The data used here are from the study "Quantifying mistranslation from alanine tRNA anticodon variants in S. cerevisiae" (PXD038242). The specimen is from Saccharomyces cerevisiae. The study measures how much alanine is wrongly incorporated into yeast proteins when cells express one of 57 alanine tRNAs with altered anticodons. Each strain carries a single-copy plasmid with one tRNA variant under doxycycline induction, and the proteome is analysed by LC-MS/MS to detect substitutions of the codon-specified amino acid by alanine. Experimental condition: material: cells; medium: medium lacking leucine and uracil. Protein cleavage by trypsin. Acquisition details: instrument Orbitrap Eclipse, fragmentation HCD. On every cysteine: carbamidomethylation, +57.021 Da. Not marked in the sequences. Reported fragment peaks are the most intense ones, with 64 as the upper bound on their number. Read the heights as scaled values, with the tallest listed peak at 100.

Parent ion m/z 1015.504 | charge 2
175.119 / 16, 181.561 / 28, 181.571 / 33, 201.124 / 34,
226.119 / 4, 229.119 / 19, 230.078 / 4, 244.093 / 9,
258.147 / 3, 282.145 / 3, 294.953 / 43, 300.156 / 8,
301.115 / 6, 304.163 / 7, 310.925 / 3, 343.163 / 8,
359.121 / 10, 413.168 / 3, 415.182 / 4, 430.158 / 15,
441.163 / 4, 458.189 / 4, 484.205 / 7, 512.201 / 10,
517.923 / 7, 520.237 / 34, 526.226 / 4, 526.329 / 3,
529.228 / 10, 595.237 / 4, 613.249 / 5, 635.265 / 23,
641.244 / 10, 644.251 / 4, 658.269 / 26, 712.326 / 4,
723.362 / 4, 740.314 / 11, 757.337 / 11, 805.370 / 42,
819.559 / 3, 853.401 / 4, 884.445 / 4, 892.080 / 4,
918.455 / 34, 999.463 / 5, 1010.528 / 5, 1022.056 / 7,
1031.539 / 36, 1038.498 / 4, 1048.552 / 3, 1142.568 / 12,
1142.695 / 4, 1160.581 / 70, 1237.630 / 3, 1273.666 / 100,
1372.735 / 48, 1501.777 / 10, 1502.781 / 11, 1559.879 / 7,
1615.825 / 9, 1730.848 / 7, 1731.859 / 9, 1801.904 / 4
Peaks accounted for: 175.119 (y1 +R) | 304.163 (y2 +E) | 520.237 (y4 +SE) | 635.265 (y5 +D) | 805.370 (y6 +K[Acetyl]) | 918.455 (y7 +L) | 1031.539 (y8 +L) | 1160.581 (y9 +E) | 1273.666 (y10 +I) | 1372.735 (y11 +V) | 1501.777 (y12 +E) | 1615.825 (y13 +N) | 1730.848 (y14 +D) | 229.119 (b2 +DI) | 300.156 (b3 +A) | 415.182 (b4 +D) | 529.228 (b5 +N) | 658.269 (b6 +E) | 757.337 (b7 +V) | 999.463 (b9 +IE) | 1142.568 (y9-18) | 282.145 (b3-18) | 512.201 (b5-17) | 641.244 (b6-17) | 740.314 (b7-17) | 853.401 (b8-17) | 201.124 (a2) | 230.078 (int(DN)) | 244.093 (int(NE)) | 301.115 (int(ADN)) | 343.163 (int(NEV)) | 359.121 (int(DNE)) | 430.158 (int(ADNE)) | 458.189 (int(DNEV)) | 526.329 (int(ELLK[Acetyl])) | 1502.781 (y12+i) | 1731.859 (y14+i)
Possible identities:
* DIADNEVIELLK[Acetyl]DSEER - 99%
Calculated monoisotopic mass: 2028.9851 Da; Intensity explained: 77%; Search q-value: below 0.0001; Organism: Saccharomyces cerevisiae